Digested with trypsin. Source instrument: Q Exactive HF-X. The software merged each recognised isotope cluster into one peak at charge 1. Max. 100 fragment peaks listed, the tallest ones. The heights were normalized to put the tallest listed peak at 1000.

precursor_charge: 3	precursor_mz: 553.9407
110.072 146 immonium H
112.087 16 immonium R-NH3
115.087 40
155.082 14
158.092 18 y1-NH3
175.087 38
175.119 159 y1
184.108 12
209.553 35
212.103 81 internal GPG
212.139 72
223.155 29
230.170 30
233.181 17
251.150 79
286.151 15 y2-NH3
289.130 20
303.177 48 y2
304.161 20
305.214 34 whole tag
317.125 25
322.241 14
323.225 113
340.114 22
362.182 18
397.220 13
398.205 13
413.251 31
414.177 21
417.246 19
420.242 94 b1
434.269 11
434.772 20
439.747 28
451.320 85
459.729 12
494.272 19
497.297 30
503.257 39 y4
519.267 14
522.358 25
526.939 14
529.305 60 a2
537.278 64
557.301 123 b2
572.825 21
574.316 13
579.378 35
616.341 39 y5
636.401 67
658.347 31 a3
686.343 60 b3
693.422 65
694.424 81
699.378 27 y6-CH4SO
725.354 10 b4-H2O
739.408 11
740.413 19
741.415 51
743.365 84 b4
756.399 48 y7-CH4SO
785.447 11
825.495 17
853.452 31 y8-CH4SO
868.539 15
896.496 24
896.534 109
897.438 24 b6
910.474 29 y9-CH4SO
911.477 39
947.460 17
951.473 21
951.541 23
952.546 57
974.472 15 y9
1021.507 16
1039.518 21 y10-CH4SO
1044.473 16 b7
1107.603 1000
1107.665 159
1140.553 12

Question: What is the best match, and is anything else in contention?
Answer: [TMTpro]-DHEGPGM[Oxidation]LAEQR
Match confidence: 0.99

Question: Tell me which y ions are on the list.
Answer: y1, y2, y4, y5 and y9.

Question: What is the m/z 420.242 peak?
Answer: m/z 420.242 is assigned as b1, that is, the first residue (D), charge 1+.

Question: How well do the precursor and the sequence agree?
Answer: Error -0.3 ppm vs. calculated m/z 553.9408.